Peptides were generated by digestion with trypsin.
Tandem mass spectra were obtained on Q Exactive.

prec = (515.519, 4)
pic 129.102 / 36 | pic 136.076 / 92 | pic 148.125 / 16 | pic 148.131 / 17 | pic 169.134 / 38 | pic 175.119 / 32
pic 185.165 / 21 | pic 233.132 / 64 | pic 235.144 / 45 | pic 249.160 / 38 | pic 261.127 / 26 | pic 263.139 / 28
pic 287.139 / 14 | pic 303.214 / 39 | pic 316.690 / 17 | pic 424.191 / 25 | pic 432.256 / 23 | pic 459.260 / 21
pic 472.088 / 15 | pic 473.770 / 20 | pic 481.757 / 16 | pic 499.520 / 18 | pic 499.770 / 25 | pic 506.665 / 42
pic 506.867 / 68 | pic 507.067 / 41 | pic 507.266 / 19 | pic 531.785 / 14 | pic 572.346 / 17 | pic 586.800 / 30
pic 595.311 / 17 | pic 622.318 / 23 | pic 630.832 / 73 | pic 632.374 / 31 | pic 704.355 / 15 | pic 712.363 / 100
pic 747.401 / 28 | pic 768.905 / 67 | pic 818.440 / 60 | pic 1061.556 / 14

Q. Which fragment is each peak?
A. Y immonium = 136.076; y1+ = 175.119; a2+ = 233.132; int(YV-CO) = 235.144; b2+ = 261.127; int(YV) = 263.139; y2+ = 303.214; y5++ = 316.690; b3+ = 424.191; y3+ = 432.256; b4-CH4SO+ = 459.260; y8++ = 473.770; prec-CH4SO++++ = 499.520; prec-CH4SO++++ isotope = 499.770; b5-CH4SO+ = 572.346; y10-NH3++ = 586.800; y10++ = 595.311; y11-NH3++ = 622.318; y11++ = 630.832; y5+ = 632.374; y12++ = 712.363; y6+ = 747.401; y13++ = 768.905; y7+ = 818.440; y9+ = 1061.556

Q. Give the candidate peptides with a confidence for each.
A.
1. M(ox)LYVIYAQDKADSLEKR: very high, 99%

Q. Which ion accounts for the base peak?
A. The ion y12++ accounts for m/z 712.363: the last 12 residues (YAQDKADSLEKR), charge 2+.

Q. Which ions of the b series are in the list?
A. b2 and b3.